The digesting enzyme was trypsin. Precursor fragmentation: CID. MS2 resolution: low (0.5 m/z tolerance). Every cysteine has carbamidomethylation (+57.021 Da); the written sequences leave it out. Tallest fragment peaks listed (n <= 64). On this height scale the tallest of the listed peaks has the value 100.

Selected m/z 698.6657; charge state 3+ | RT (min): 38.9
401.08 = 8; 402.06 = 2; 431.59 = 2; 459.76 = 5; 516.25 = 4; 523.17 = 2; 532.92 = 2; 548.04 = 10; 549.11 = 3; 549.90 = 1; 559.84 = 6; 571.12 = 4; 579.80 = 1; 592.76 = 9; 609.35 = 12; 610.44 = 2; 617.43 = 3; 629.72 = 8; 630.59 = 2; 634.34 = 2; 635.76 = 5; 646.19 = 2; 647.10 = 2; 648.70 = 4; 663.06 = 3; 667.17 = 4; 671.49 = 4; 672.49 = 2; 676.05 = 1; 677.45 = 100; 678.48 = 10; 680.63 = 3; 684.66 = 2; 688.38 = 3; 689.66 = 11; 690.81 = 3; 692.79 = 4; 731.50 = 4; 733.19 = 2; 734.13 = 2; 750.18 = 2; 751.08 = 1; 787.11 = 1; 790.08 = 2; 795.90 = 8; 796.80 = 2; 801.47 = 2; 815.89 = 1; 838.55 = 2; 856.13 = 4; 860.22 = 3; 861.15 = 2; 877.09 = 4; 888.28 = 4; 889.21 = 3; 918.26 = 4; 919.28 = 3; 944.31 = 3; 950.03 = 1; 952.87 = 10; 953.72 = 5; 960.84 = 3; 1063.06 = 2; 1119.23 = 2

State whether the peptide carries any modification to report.
Yes, the peptide bears acetylation on the N-terminus and oxidation on M1.

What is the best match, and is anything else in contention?
[Acetyl]-M[Oxidation]EGKEEDVSLGANKFPER 99%

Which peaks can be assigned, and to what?
401.08 y3, 548.04 y4, 918.26 y8, 559.84 y10 2+, 609.35 y11 2+, 795.90 y14 2+, 888.28 y16 2+, 592.76 y16 3+, 952.87 y17 2+, 877.09 b7, 402.06 y3 13C, 549.11 y4 13C